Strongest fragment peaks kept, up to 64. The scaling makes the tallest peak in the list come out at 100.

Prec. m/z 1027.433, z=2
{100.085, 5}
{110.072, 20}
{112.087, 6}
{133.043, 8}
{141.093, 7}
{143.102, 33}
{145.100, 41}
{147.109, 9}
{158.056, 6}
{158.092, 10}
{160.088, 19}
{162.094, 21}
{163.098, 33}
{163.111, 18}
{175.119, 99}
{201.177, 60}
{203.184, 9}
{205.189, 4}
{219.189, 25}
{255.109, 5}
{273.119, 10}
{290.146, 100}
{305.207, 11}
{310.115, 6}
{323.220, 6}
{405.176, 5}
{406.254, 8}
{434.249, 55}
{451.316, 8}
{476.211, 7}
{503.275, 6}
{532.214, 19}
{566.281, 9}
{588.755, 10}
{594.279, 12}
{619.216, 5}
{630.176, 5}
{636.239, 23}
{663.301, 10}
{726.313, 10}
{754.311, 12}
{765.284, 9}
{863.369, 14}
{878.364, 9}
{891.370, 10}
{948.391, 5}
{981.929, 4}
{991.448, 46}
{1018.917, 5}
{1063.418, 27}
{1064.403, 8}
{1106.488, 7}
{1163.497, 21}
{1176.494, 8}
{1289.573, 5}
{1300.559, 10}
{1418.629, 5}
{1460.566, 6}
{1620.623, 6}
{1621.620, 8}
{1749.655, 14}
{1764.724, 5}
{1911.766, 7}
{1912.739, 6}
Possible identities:
- [+304.2054]-EC[+57.0215]C[+57.0215]HGDLLEC[+57.0215]ADDR, probability 99%
Modified residues: an iTRAQ 8-plex tag on the N-terminus, carbamidomethylation on C2, carbamidomethylation on C3 and carbamidomethylation on C10
Elemental formula: C73[13C]7H128N25[15N]O31S3
Backbone bonds with an ion: 13 of 13
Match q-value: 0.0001
Measured neutral mass: 2052.851 Da
Stretches of unproven order: none
Peak annotations: 290.15 y2; 175.12 y1; 434.25 b1; 991.45 y8; 1063.42 b6; 636.24 y5; 1163.50 y10; 110.07 immonium H; 754.31 b3; 594.28 b2; 891.37 b4; 726.31 a3; 1300.56 y11; 273.12 y2-17; 158.09 y1-17; 588.76 b7^2; 765.28 y6; 878.36 y7; 566.28 a2; 406.25 a1; 133.04 immonium C(cam); 1176.49 b7; 1621.62 y13 M+1; 476.21 y4; 1106.49 y9; 1620.62 y13; 112.09 immonium R-17; 310.12 int. HGD; 1460.57 y12; 1018.92 prec-17^2; 619.22 y5-17; 1289.57 b8; 1418.63 b9; 405.18 y3; 948.39 b5; 1764.72 b12

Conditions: The sample originates from Homo sapiens. The sample: material: uterosacral ligament connective tissue. The protease used was trypsin. Measurements were performed with Q Exactive as the instrument.